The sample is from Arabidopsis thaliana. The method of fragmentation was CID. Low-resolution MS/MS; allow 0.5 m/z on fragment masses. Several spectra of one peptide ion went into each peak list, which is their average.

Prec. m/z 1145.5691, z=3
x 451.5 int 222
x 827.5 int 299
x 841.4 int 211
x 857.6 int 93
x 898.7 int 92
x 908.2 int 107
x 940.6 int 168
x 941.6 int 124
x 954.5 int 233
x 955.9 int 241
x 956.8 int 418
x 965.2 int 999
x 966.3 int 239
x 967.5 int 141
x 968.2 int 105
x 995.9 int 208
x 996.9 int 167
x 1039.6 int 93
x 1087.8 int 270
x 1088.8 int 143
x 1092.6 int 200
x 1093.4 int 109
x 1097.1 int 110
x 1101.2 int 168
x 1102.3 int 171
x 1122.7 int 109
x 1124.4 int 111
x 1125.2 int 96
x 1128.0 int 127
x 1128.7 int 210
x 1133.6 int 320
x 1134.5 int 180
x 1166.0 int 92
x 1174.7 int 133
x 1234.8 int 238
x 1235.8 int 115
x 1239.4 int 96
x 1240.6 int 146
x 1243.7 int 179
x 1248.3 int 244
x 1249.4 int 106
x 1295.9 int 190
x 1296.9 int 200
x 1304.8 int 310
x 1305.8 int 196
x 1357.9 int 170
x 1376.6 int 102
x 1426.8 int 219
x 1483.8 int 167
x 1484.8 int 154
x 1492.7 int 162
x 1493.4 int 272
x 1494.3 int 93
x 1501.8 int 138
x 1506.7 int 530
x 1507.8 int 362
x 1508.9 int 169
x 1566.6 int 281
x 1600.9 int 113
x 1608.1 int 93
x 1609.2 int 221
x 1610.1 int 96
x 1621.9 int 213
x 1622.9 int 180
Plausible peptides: {"(itraq8)-HTGAGILSMANSGPNTN(deam)GSQFFIC(cam)TDK(itraq8)": "more likely than not, 75%", "(itraq8)-HTGAGILSMANSGPN(deam)TNGSQFFIC(cam)TDK(itraq8)": "less likely, 20%"}
From protein: Peptidyl-prolyl cis-trans isomerase CYP18-4 (CYP18-4, Q42406); Location: 99-125; Organism: Arabidopsis thaliana
Peak labels (top candidate): 451.5 y1+, 827.5 y4+, 841.4 b6+, 898.7 b16-H2O++, 940.6 y5+, 941.6 y5+ M+1, 954.5 b7+, 965.2 b17++, 995.9 y15++, 1039.6 y16++, 1087.8 y6+ or y17-H2O++, 1101.2 b20++, 1174.7 b21++, 1234.8 y7+, 1235.8 y7+ M+1, 1243.7 b10+, 1248.3 b22++, 1295.9 b23-H2O++, 1304.8 b23++, 1357.9 b11+, 1483.8 b26-H2O++ or b13-H2O+, 1492.7 b26++, 1501.8 b13+, 1506.7 y10+, 1507.8 y10+ M+1, 1621.9 y11+, 1622.9 y11+ M+1